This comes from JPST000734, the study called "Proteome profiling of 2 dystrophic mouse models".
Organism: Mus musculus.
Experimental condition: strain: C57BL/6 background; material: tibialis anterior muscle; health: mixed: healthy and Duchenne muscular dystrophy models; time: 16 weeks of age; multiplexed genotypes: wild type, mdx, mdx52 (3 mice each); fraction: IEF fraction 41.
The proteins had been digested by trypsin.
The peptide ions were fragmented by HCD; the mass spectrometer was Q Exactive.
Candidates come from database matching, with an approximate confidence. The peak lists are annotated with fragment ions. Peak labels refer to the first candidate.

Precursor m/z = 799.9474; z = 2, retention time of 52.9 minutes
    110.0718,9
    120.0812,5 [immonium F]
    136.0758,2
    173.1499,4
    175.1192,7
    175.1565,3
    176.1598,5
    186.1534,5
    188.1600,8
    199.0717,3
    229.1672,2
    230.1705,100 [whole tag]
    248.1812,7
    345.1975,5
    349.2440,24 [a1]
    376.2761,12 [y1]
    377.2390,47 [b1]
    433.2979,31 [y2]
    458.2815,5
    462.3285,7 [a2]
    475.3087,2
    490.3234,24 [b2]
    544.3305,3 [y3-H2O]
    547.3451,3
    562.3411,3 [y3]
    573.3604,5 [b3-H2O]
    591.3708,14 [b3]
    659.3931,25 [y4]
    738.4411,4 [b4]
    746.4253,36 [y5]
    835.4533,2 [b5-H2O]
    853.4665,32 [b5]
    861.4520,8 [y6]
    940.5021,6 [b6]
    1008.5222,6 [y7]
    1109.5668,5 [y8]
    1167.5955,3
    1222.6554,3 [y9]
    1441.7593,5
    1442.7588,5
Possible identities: {"(+229.16)-FLTFDSPEGK(+229.16)": 0.99}
Elemental formula: C69[13C]8H117N13[15N]2O21
Calculated mass: 1597.8758 Da
Mass error: +2.8 ppm
Matched intensity: 82%
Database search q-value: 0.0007
From protein: Threonine--tRNA ligase, mitochondrial (Tars2, Q3UQ84)
Location: 124-133
Taxon: Mus musculus
Neutral mass: 1597.880 Da